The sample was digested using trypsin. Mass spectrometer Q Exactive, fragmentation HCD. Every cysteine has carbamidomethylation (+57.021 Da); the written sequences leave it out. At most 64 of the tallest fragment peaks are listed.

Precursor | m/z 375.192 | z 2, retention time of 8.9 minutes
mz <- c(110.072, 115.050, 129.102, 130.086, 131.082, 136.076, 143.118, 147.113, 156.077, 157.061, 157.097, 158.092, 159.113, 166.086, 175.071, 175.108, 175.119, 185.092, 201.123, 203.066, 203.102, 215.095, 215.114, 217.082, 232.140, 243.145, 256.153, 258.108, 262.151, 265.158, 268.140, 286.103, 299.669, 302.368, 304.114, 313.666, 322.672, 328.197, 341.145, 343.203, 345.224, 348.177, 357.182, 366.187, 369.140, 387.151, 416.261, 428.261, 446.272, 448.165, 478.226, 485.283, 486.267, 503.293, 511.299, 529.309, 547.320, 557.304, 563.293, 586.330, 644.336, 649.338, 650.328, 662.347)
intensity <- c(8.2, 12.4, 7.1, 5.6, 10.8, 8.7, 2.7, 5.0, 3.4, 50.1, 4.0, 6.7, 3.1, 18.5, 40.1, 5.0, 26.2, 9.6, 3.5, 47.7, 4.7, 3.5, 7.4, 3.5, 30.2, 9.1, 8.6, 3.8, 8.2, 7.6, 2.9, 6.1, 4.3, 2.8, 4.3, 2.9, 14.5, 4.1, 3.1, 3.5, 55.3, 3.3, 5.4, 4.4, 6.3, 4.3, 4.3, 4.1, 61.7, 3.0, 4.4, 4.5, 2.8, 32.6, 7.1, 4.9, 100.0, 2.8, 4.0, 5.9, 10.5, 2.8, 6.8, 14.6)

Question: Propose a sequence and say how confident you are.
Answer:
* SDTTLGR: 99%

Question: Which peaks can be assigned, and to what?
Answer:
547.32	y5
446.27	y4
345.22	y3
203.07	b2
175.07	a2
232.14	y2
175.12	y1
662.35	y6
322.67	y6-H2O++
644.34	y6-H2O
185.09	TT-H2O internal
265.16	y5-H2O++
215.11	y2-NH3
158.09	y1-NH3
286.10	b3-H2O
175.11	TT-CO internal
529.31	y5-H2O
203.10	TT internal
366.19	precursor-H2O++
304.11	b3
387.15	b4-H2O
428.26	y4-H2O
328.20	y3-NH3
217.08	DT internal

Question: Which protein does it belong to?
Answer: UPF0422 protein lpg2959 (lpg2959, Q5ZRC3), residues 319 to 325.

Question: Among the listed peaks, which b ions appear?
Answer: b2 and b3.